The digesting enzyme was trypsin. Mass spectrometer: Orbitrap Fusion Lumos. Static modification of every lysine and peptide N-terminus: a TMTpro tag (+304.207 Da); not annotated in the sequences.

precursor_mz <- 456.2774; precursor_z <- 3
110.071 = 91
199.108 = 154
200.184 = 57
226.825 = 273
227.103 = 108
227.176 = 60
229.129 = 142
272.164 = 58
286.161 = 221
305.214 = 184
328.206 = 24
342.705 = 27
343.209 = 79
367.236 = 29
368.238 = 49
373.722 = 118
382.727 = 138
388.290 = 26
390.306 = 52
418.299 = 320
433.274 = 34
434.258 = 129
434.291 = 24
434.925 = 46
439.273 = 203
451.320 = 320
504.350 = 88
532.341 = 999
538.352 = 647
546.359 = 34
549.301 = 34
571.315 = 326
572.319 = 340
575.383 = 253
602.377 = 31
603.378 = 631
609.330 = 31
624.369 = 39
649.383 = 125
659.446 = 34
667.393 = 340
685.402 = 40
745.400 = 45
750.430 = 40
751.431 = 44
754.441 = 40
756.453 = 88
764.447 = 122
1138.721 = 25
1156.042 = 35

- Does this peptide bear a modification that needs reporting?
  No reportable modification.

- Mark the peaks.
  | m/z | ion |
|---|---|
| 532.341 | b2 |
| 538.352 | y2 |
| 603.378 | b3 |
| 667.393 | y3 |
| 418.299 | b1 |
| 451.320 | y1 |
| 575.383 | a3 |
| 305.214 | intact tag |
| 199.108 | internal-PE-CO |
| 382.727 | y4++ |
| 649.383 | y3-H2O |
| 764.447 | y4 |
| 373.722 | y4-H2O++ |
| 227.103 | internal-PE |
| 504.350 | a2 |
| 390.306 | a1 |
| 434.291 | y1-NH3 |

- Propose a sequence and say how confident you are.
    LNAPESK - high, 99%

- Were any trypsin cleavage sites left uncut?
  Zero.

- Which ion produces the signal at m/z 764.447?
  The annotation at m/z 764.447 is y4, which stands for the last 4 residues (PESK), charge 1+.

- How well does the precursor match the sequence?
  Calculated m/z: 456.2777; error: -0.7 ppm.